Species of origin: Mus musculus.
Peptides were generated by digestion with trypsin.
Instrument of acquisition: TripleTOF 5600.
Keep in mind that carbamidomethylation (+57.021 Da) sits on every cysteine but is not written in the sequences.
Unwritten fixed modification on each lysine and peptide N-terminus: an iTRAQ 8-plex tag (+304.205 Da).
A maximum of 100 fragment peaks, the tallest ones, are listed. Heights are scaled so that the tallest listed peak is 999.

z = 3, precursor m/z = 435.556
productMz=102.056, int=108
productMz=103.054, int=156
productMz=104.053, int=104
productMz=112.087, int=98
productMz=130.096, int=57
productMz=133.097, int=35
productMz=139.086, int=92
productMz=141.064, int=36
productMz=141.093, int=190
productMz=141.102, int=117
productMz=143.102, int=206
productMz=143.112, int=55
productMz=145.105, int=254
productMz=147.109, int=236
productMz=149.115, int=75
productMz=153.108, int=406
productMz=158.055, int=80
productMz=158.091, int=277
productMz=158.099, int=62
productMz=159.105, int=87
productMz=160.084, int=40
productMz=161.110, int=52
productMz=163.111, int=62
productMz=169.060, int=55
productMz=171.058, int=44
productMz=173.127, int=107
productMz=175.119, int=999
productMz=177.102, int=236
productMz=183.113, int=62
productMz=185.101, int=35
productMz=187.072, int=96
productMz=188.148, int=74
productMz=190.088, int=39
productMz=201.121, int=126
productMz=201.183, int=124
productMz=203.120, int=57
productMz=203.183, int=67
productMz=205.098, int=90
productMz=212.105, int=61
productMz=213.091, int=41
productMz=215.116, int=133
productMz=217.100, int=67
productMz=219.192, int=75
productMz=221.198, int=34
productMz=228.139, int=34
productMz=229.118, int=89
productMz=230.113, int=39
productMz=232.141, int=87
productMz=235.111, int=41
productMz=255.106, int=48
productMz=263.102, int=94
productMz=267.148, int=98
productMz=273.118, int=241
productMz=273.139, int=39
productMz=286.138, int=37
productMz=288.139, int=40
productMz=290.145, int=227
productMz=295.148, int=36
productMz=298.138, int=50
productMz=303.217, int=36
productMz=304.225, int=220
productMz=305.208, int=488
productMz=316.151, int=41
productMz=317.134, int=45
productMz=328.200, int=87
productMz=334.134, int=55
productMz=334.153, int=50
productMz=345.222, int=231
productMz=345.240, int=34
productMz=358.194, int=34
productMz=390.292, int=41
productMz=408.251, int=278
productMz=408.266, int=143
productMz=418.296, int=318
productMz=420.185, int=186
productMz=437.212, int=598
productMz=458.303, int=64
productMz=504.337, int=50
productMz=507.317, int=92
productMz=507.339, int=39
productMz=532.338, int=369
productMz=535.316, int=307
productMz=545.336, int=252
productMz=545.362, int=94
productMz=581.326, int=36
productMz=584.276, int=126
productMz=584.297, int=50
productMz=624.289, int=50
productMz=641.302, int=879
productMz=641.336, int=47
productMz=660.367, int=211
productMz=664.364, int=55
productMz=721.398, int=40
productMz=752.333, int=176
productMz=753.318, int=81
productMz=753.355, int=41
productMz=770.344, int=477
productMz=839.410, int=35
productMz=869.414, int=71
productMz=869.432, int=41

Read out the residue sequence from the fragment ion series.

The precursor appears at m/z 435.556 with charge 3+; its neutral mass is 1303.646 Da.

y series, C-terminal residue first, counted from water plus a proton (19.018):
y1 175.119: +156.101 = R
y2 290.145: +115.026 = D
y3 437.212: +147.067 = F
y4 584.276: +147.064 = F
y5 641.302: +57.026 = G
y6 770.344: +129.042 = E
y7 869.414: +99.070 = V
From the last y ion up to MH+: 435.24 = M with the terminal +304.21

b ions, from the N-terminus, starting at a proton (1.007):
b2 535.316: +534.309 = a gap that could be E + T, or M + V, after taking off the terminal +304.21
b3 664.364: +129.048 = E

The matching peptide is MVEGFFDR; 1303.654 Da is its calculated mass.

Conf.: 99%
Ions assigned:
175.119 → y1
641.302 → y5
437.212 → y3
770.344 → y6
535.316 → b2
408.251 → a1
158.091 → y1-NH3
273.118 → y2-NH3
290.145 → y2
420.185 → y3-NH3
752.333 → y6-H2O
584.276 → y4
102.056 → E immonium
104.053 → M immonium
112.087 → R-NH3 immonium
753.318 → y6-NH3
869.414 → y7
664.364 → b3
286.138 → internal VEG